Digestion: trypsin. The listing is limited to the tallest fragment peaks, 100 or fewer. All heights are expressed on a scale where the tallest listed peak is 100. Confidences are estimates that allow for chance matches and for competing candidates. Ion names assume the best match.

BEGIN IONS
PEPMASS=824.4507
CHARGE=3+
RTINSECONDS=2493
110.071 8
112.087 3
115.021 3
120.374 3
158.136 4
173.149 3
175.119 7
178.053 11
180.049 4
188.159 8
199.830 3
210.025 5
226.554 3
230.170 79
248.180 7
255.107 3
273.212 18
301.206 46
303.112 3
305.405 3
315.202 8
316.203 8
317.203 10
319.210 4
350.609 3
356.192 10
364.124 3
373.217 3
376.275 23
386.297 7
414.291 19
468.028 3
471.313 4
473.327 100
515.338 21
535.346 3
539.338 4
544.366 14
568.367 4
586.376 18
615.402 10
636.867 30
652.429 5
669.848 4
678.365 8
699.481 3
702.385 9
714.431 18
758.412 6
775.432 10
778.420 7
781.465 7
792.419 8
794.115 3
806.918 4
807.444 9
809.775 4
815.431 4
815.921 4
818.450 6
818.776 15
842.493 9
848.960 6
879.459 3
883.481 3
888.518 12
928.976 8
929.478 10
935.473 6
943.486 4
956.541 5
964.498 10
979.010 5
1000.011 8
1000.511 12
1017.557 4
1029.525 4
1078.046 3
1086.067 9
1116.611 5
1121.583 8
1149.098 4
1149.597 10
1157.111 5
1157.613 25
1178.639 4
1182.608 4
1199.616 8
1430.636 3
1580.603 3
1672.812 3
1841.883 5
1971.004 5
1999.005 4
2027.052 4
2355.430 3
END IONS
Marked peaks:
imm. R-NH3	112.087
whole tag	230.170
a1	273.212
b1	301.206
int. C[+57.0215]AA	303.112
y1	376.275
a2	386.297
b2	414.291
y2	473.327
b3	515.338
y3	544.366
b4-H2O	568.367
b4	586.376
y4	615.402
y9^2+	636.867
b11-NH3^2+	669.848
b11^2+	678.365
b5	714.431
y12^2+	758.412
y5	775.432
b13^2+	792.419
y13-NH3^2+	806.918
y13^2+	815.431
prec-H2O^3+	818.450
prec-NH3^3+	818.776
b6	842.493
b14^2+	848.960
y14^2+	879.459
y6	888.518
b15^2+	928.976
b15^2+ iso1	929.478
y15^2+	943.486
b7	956.541
b16^2+	964.498
y16^2+	979.010
b17^2+	1000.011
b17^2+ iso1	1000.511
y7	1017.557
y17^2+	1029.525
y18^2+	1086.067
b10	1199.616
b17	1999.005
Possible identities: {"[+229.1629]-ALTAQQNGADRVELC[+57.0215]AAPK[+229.1629]": "99%"}
Error: -2.6 ppm | Matched intensity: 67% | Bond coverage: 16 of 18 | Neutral mass: 2470.330 Da